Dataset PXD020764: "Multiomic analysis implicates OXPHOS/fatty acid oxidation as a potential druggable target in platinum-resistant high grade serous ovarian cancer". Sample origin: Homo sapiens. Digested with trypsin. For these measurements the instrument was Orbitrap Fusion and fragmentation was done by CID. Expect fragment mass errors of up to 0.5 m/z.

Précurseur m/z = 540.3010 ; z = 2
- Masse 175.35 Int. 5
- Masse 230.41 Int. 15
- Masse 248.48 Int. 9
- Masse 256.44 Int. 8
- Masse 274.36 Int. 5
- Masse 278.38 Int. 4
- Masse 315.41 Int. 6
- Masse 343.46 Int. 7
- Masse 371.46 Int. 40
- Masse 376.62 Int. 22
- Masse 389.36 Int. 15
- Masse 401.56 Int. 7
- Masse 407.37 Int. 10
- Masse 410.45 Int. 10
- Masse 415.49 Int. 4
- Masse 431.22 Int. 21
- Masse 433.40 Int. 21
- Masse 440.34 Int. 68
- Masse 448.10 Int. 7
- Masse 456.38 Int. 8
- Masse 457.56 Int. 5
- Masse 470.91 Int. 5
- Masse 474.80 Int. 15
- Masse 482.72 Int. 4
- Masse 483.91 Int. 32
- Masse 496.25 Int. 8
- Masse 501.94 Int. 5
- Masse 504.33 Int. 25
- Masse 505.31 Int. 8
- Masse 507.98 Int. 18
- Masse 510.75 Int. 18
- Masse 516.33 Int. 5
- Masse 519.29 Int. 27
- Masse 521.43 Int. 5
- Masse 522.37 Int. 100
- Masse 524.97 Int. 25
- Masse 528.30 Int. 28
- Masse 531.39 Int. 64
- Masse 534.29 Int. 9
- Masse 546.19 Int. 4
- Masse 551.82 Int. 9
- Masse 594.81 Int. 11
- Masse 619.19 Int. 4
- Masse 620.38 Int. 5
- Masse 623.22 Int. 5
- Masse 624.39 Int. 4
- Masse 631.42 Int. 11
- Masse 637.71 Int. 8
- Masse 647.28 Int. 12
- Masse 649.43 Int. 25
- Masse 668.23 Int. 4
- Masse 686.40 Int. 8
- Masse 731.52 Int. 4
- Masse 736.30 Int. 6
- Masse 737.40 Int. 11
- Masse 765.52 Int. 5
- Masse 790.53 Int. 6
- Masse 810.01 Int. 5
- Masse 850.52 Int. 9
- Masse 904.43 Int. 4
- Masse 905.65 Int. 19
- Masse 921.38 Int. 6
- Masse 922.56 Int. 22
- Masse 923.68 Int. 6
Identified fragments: 433.40 = y2 +GK[TMT6plex]; 534.29 = y3 +T; 649.43 = y4 +D; 410.45 = y5²⁺ +K[Acetyl]; 483.91 = y6²⁺ +F; 431.22 = b3 +[Acetyl]-AFK[Acetyl]; 546.19 = b4 +D; 647.28 = b5 +T; 516.33 = y3-H2O; 631.42 = y4-H2O; 528.30 = b4-H2O; 686.40 = b6-H2O; 531.39 = precursor-H2O²⁺
Best match: [Acetyl]-AFK[Acetyl]DTGK[TMT6plex], near certain, 99%
Modifications: acetylation on the N-terminus, acetylation on K3 and a TMT 6/10/11-plex tag on K7 | Molecular formula: C46[13C]4H79N10[15N]O15 | Monoisotopic mass: 1078.5862 Da | Precursor mass error: +1.2 ppm | Bond coverage: 5 of 6 | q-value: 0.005 | From protein: Small ribosomal subunit protein uS10 (RPS20, P60866) | Position in protein: 2-8 | Organism: Homo sapiens | Measured neutral mass: 1078.587 Da